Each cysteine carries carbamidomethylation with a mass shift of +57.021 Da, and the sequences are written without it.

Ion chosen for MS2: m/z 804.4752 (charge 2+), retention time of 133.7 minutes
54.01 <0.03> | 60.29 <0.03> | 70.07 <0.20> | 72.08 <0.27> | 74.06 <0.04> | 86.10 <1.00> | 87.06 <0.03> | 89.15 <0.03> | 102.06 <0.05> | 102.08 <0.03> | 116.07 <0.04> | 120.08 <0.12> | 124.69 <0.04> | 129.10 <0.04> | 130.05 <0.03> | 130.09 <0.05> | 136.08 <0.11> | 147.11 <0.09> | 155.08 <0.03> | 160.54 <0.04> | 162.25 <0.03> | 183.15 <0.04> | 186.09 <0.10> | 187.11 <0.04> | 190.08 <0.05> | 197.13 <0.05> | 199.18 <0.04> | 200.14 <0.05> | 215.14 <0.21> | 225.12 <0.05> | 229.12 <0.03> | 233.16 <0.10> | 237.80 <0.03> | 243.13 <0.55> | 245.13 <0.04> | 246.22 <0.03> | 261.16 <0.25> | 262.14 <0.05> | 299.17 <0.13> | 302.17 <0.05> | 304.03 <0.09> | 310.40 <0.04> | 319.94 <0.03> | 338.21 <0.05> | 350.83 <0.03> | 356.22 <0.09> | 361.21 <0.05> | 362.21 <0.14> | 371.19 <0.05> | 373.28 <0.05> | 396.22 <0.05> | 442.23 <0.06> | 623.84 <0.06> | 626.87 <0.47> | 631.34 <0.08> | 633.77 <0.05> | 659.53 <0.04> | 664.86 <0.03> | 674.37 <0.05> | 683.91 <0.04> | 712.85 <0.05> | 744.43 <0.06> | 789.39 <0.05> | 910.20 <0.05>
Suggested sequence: EILPGLQLLGNVVDK, 0.99
Modifications: none
Formula: C73H126N18O22
Protein's organism: Cryptococcus neoformans
Observed mass: 1606.936 Da
Matched peaks: 70.07 is immonium P, 72.08 is immonium V, 86.10 is immonium L/I, 87.06 is immonium N, 102.06 is a1, 129.10 is y1-H2O, 130.09 is y1-NH3, 147.11 is y1, 155.08 is internal-PG, 215.14 is a2, 225.12 is b2-H2O, 243.13 is b2, 262.14 is y2, 299.17 is internal-GLQ, 338.21 is b3-H2O, 356.22 is b3, 361.21 is y3, 396.22 is internal-PGLQ, 626.87 is y12²⁺, 631.34 is y6, 744.43 is y7

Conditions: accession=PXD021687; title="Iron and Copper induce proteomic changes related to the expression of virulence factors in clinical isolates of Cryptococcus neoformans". The sample originates from Cryptococcus neoformans VNI. Experimental condition: strain: clinical isolate 2807 (VNI); material: cytoplasmic protein extract of yeast cells; medium: minimal medium. Peptides were generated by digestion with trypsin. Measurements were performed with Q Exactive HF as the instrument.